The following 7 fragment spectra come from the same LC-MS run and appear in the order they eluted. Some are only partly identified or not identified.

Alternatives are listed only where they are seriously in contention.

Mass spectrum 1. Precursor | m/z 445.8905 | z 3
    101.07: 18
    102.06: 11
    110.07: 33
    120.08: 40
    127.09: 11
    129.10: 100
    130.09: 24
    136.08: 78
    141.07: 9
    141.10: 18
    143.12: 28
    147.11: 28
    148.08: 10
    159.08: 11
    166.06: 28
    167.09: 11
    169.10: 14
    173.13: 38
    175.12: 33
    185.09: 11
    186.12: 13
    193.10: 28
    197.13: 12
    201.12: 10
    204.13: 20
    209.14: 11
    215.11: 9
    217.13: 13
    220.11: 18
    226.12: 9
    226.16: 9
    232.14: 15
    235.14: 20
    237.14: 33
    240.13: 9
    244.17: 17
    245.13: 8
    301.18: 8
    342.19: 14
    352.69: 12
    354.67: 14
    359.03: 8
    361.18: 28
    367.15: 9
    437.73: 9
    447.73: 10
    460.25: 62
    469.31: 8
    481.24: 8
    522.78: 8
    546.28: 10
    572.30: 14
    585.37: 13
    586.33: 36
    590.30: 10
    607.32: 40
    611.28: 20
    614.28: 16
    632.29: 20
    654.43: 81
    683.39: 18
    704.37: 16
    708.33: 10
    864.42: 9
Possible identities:
  KEAESSPFVE(cam)R, about even
Matched peaks: y3 = 460.25, y4 = 607.32, Imm-F = 120.08, y1 = 175.12, y2 = 361.18, b6 = 632.29, y5 = 704.37, b6-H2O = 614.28, y5^2 = 352.69, Imm-E = 102.06, y4-NH3 = 590.30, b2-H2O = 240.13, a3 = 301.18

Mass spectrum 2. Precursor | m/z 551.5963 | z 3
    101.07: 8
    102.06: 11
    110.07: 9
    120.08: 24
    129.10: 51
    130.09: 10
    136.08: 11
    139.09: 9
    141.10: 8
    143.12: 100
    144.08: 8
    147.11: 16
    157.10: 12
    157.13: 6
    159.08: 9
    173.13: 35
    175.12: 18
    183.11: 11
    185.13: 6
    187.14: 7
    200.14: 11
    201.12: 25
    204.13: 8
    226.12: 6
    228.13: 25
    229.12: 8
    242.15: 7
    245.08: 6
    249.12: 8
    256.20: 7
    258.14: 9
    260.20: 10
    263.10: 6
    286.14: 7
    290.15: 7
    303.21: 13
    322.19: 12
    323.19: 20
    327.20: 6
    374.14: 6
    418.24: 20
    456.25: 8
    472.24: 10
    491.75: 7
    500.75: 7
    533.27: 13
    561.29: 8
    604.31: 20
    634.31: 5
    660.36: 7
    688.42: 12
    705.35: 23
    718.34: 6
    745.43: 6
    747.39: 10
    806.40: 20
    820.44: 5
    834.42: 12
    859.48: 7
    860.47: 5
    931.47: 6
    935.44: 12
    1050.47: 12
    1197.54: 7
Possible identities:
  (cam)-LGVEFDETTADDRK, more likely than not
Matched peaks: a1 = 143.12, y1-H2O = 129.10, b2 = 228.13, int VE-CO = 201.12, Imm-F = 120.08, y6 = 705.35, y5 = 604.31, y7 = 806.40, y3 = 418.24, y1 = 147.11, y4 = 533.27, y2 = 303.21, int GV = 157.10, y9 = 1050.47, y8 = 935.44, Imm-E = 102.06, a2 = 200.14, y1-NH3 = 130.09, b4 = 456.25, int VE = 229.12, int GVE = 286.14, y10 = 1197.54, b3 = 327.20, int FD = 263.10, int DE = 245.08, b6 = 718.34

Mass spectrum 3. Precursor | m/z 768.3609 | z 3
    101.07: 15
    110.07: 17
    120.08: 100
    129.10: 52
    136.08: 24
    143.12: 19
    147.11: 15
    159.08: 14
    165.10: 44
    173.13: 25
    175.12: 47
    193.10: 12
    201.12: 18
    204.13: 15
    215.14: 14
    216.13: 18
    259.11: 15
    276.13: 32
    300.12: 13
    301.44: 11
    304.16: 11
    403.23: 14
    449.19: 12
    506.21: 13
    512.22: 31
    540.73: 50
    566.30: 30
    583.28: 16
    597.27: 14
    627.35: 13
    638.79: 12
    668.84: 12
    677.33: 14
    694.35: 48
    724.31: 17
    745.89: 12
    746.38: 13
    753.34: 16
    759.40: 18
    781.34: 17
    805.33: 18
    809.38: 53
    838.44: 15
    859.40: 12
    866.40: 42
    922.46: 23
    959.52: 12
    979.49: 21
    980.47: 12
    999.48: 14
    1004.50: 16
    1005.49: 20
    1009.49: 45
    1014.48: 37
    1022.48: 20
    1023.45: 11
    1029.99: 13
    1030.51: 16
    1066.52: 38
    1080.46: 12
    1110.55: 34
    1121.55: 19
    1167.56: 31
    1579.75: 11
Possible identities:
  FQSSHHPSD(cam)ITSLDQYVER, less likely
  FQSSHH(cam)PSDITSLDQYVER, less likely
  FQSSH(cam)HPSDITSLDQYVER, less likely
Matched peaks (best match): Imm-F = 120.08, y6 = 809.38, b9^2 = 540.73, y5 = 694.35, y1 = 175.12, y8 = 1009.49, y17^2 = 1014.48, y9 = 1110.55, b2 = 276.13, y4 = 566.30, int SL-CO = 173.13, Imm-Y = 136.08, y7 = 922.46, int SL = 201.12, Imm-H = 110.07, b6 = 724.31, b2-NH3 = 259.11, Imm-Q = 101.07, int IT = 215.14, y3 = 403.23, b10^2 = 597.27, y5-NH3 = 677.33, b11-H2O^2 = 638.79, int SSHH = 449.19, b9 = 1080.46, y13 = 1579.75, y2 = 304.16

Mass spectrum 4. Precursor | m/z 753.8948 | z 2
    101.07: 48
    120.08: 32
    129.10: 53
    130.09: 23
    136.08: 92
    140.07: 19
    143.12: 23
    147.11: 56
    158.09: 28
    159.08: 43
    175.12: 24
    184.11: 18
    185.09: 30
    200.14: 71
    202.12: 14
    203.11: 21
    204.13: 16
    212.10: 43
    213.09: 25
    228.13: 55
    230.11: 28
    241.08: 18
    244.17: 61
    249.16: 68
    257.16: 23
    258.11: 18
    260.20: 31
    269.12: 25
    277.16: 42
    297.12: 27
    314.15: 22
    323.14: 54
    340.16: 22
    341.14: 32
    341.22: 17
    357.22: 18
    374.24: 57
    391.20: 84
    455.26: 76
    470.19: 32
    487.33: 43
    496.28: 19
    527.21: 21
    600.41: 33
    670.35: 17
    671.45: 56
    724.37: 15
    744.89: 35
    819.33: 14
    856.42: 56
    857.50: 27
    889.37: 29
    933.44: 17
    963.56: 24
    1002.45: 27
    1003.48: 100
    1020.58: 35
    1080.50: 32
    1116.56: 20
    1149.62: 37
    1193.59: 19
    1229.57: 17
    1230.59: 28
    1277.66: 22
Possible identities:
  QTQEYE(cam)ALLNIK, more likely than not
Matched peaks: Imm-Y = 136.08, int LN-CO = 200.14, y3 = 374.24, y6 = 671.45, y1 = 147.11, int LN = 228.13, y1-H2O = 129.10, a1 = 101.07, y4 = 487.33, b2-H2O = 212.10, y9 = 1149.62, prec-H2O^2 = 744.89, y8 = 1020.58, y5 = 600.41, b3-NH3 = 341.14, b4-NH3 = 470.19, y2 = 260.20, b7-H2O = 889.37, b2 = 230.11, b8-H2O = 1002.45, b2-NH3 = 213.09, y1-NH3 = 130.09, y10 = 1277.66, b3-H2O = 340.16, int QE = 258.11, y3-NH3 = 357.22, b10-H2O = 1229.57, int LLN = 341.22, a2 = 202.12

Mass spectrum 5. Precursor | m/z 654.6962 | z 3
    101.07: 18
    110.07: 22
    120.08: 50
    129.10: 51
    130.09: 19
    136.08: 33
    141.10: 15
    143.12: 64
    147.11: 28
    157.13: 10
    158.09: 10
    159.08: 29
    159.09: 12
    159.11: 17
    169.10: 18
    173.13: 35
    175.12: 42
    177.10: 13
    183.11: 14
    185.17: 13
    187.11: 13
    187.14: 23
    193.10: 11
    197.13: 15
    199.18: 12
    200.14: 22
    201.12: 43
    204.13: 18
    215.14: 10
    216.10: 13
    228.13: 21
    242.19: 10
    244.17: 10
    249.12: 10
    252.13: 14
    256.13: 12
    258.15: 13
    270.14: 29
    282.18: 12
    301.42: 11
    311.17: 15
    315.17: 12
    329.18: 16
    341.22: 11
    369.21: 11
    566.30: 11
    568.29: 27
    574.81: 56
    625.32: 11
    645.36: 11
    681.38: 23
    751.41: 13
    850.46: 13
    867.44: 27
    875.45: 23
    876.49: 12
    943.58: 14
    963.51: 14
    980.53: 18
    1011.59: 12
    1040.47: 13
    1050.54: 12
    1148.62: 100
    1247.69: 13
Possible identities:
  ISSVQSIVPALE(cam)IANAHR, about even
Matched peaks: y10 = 1148.62, y10^2 = 574.81, b2 = 201.12, y1 = 175.12, a2 = 173.13, b3-H2O = 270.14, y7 = 867.44, y5 = 568.29, y6 = 681.38, Imm-H = 110.07, y8 = 980.53, Imm-Q = 101.07, int QSI = 329.18, int QSI-H2O = 311.17, y8-NH3 = 963.51, b2-H2O = 183.11, y11 = 1247.69, int PAL = 282.18, int SVQ = 315.17, y10-NH3^2 = 566.30, b4-H2O = 369.21, y1-NH3 = 158.09

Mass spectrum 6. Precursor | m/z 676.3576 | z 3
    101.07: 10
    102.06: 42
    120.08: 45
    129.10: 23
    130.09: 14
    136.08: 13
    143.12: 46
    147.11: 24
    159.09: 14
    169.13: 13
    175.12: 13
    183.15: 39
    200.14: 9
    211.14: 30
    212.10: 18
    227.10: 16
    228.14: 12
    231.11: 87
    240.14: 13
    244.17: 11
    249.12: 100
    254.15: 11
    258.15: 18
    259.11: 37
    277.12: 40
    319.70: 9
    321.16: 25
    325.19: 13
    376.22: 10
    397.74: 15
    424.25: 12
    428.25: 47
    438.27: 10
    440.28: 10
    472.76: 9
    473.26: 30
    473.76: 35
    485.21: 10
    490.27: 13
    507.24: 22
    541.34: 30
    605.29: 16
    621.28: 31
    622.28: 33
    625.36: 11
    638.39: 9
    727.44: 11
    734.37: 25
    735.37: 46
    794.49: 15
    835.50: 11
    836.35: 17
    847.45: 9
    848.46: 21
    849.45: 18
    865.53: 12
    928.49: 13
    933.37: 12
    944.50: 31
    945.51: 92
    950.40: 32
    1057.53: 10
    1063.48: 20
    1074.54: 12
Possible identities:
  (cam)-ISLGLPVGAVINC(cam)ADNTGAK, more likely than not
Matched peaks: b4 = 428.25, a1 = 143.12, y15-NH3^2 = 735.37, y9 = 950.40, b5 = 541.34, y1 = 147.11, y1-H2O = 129.10, y10 = 1063.48, b2 = 258.15, y8 = 836.35, y6 = 605.29, b8 = 794.49, y1-NH3 = 130.09, b2-H2O = 240.14, int PVGA = 325.19, y5 = 490.27, b9 = 865.53, int VGA = 228.14, int PVGAV = 424.25, y9-NH3 = 933.37, int PVG = 254.15, y4 = 376.22, b6 = 638.39, y2-H2O = 200.14

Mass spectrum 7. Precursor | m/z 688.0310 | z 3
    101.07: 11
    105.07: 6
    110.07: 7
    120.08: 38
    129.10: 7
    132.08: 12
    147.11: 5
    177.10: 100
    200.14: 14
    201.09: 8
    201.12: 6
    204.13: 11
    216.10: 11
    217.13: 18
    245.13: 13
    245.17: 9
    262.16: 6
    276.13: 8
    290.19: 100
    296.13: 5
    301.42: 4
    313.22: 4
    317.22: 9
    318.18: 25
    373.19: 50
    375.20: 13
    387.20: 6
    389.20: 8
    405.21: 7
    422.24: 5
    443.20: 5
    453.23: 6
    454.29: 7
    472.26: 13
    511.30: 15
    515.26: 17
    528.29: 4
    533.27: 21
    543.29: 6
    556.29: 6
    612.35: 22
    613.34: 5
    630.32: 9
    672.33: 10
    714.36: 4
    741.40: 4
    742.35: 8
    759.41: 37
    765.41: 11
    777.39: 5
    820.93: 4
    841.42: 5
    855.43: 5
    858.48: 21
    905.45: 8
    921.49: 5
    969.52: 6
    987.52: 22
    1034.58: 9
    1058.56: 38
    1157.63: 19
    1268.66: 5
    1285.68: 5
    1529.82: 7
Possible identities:
  (cam)-FLSQPFQVAEVFTGHLGK, more likely than not
Matched peaks: a1 = 177.10, a2 = 290.19, int QPF = 373.19, Imm-F = 120.08, y10 = 1058.56, y7 = 759.41, b2 = 318.18, y9 = 987.52, y6 = 612.35, b4 = 533.27, y8 = 858.48, y11 = 1157.63, int PF-CO = 217.13, b4-H2O = 515.26, y5 = 511.30, int PF = 245.13, int PFQV = 472.26, int FQV = 375.20, Imm-Q = 101.07, int SQ = 216.10, y2 = 204.13, y14^2 = 765.41, int PFQVAE = 672.33, b5 = 630.32, y3 = 317.22, b7 = 905.45, int FQ = 276.13, int AE = 201.09, Imm-H = 110.07, b3 = 405.21, y1-H2O = 129.10, y14 = 1529.82, b3-H2O = 387.20, y9-H2O = 969.52, int LS = 201.12, b6 = 777.39, int TGH = 296.13, y12 = 1285.68, y1 = 147.11, y12-NH3 = 1268.66, int FTGH = 443.20, y7-H2O = 741.40, y15-NH3^2 = 820.93

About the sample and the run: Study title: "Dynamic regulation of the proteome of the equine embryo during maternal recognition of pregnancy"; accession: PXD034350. The sample material stems from Equus caballus. Experimental condition: material: embryo (conceptus). Enzyme used for proteolysis: trypsin. Note that the data were acquired on Q Exactive HF with HCD fragmentation.